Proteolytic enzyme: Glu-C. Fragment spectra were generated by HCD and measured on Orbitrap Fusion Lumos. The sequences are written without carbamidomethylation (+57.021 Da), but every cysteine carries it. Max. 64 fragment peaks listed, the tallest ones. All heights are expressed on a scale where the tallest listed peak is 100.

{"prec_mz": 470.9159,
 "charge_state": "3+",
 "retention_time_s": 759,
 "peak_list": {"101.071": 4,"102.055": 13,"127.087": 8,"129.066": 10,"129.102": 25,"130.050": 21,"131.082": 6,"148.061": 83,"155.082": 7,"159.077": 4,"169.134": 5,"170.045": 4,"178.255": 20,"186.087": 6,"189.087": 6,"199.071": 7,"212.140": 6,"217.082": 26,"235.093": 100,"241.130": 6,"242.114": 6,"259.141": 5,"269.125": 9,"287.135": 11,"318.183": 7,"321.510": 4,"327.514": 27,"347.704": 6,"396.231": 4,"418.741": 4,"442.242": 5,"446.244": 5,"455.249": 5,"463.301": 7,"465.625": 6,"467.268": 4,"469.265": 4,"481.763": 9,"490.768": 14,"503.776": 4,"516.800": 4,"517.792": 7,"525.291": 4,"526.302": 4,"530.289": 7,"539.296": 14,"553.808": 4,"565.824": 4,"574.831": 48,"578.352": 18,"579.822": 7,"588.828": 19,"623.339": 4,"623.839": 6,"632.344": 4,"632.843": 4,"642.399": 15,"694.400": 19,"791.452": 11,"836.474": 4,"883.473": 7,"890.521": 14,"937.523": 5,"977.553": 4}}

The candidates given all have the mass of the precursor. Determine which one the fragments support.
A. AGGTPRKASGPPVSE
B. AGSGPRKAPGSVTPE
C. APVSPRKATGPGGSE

AGGTPRKASGPPVSE, listed as A. Series b and y, matched ions: 11 for A, 3 for B and 4 for C.

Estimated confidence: firm, 99%
Fragment matches: a2 101.071 | imm(E) 102.055 | GP-CO internal 127.087 | b2 129.066 | y1-H2O 130.050 | GT-CO internal 131.082 | y1 148.061 | GP internal 155.082 | GT internal 159.077 | b3 186.087 | y2-H2O 217.082 | y2 235.093 | SGP internal 242.114 | a4 259.141 | b4-H2O 269.125 | b4 287.135 | b10++ 442.242 | b11-H2O++ 481.763 | b11++ 490.768 | b12-H2O++ 530.289 | b12++ 539.296 | y11-H2O++ 553.808 | b13-H2O++ 579.822 | b13++ 588.828 | b14-H2O++ 623.339 | b14-H2O++ iso1 623.839 | b14++ 632.344 | y13-H2O++ 632.843 | b10 883.473